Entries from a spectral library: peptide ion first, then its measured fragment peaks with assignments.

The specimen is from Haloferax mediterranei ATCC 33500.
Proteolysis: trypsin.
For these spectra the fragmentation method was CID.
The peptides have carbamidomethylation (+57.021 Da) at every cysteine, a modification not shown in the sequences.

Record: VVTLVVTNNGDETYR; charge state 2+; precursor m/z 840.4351
140.063 59
171.147 80 a2
173.092 33
175.118 22 y1
203.066 77
237.154 63
262.141 33
300.191 55 b3
302.196 25
315.201 37
341.104 29
342.088 76
395.259 40 b4-H2O
406.178 25
413.265 38
414.161 24
424.220 29
439.226 49 y3
494.326 19 b5-H2O
512.342 64 b5
568.266 25 y4
593.402 76 b6-H2O
597.116 34
611.413 60 b6
616.781 48
631.020 33
655.968 21
664.751 79
667.713 19
712.481 66
726.165 34
763.499 37
772.903 47
782.328 31
782.390 27 y14-NH3²⁺
786.234 34
787.827 36
790.959 44
794.518 79
800.105 25
814.501 38
818.406 20
818.950 37
819.437 27
822.150 23
823.397 41
831.913 44 precursor-NH3²⁺
893.429 29
904.333 35
919.284 40
940.764 35
944.461 30
968.409 20 y8
993.388 23
1025.428 19
1062.611 21
1069.441 71 y9
1143.541 36
1168.516 100 y10
1168.827 62
1170.292 20
1250.565 46 y11-NH3
1267.575 66 y11
1281.651 34
Reliability: firm, 99%

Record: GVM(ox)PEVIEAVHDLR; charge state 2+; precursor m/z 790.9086
56.048 96
72.078 23
129.100 31 a2
148.044 36
157.095 43 b2
166.159 16
186.651 15
199.104 13
243.134 19
244.113 25
269.120 11
278.639 28
278.685 14
286.121 18 b3-H2O
288.205 49 y2
304.133 100 b3
357.126 16
374.133 26 int. M(ox)PE
386.207 12 y3-NH3
403.198 14
414.167 11
428.958 13
438.190 15
470.226 12
511.172 13
540.284 22 y4
571.098 14
629.294 13 b6
633.318 13
639.350 96 y5
640.340 14
642.222 19
678.375 19 b7-CH4SO
693.335 12
699.575 29
703.736 27
704.352 18 y12-NH3²⁺
712.859 73 y12²⁺
713.375 16
722.499 14
758.911 82
759.432 12
769.346 13
773.781 14
778.304 15
780.345 14
781.398 12
782.305 20
782.391 15 precursor-NH3²⁺
837.608 13
840.445 14
872.412 13
873.430 21
927.437 21
930.896 17
937.428 14
994.790 22
1035.403 13
1051.580 14 y9
1056.017 14
1132.478 11
1230.615 17
1277.677 79 y11
1295.599 12
Reliability: firm, 99%

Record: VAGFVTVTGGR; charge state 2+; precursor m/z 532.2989
55.053 14
70.064 15
72.080 78 immonium V
86.094 18
101.068 9
101.106 9
120.080 39 immonium F
143.081 13
143.116 66 a2
171.112 62 b2
175.119 24 y1
187.089 11
194.126 11
202.106 11
204.132 13
215.135 14
216.081 15
219.145 12
228.133 19 b3
229.132 13
245.069 11
262.119 20
276.132 10 int. AGF
276.164 10
289.163 24 y3
321.182 9
335.500 10
347.175 13
347.208 44 a4
348.733 9
362.184 12
362.670 17
375.198 24 b4
376.209 10
383.108 9
389.111 12
390.214 22 y4
432.166 11
444.127 8
446.287 10
447.248 13 y9²⁺
459.690 11
462.504 17
474.265 19 b5
477.226 12
489.280 8 y5
499.148 15
501.152 9
511.279 19
515.195 10
534.221 17
562.285 10
563.221 8
574.673 8
590.323 100 y6
612.189 16
642.246 12
653.352 12
685.325 13
689.387 60 y7
776.322 13
829.413 8
893.483 31 y9
964.512 18 y10
Reliability: firm, 99%

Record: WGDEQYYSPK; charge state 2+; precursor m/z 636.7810
84.080 7 immonium K-NH3
101.108 11 immonium K
127.085 6
130.063 12
132.080 21
145.082 8
147.110 23 y1
159.090 100 immonium W
170.061 34
185.062 7
201.122 7
205.093 5
244.165 63 y2
245.111 10
246.182 7
274.052 6
277.116 9
331.196 51 y3
342.102 20
345.159 10
359.133 7 b3
376.057 8
393.242 6
425.992 15
437.661 9
443.151 5
455.187 7
472.146 6
477.204 6
487.714 9
490.194 8
494.263 6 y4
495.259 5
519.232 7
536.758 10
561.176 6
562.250 6
568.103 6
576.870 5
581.195 8
586.356 7
596.744 9
599.199 9
601.750 5
610.739 7
615.283 9
616.237 8 b5
619.254 7
619.778 9
628.269 24 precursor-NH3²⁺
628.768 31 precursor-NH3²⁺ iso1
630.646 6
645.296 5
657.326 20 y5
699.254 6
762.275 13 b6-NH3
769.358 8
785.380 15 y6
914.411 10 y7
1029.449 9 y8
1030.441 12
1068.435 5
1086.471 24 y9
1127.426 6
Reliability: firm, 99%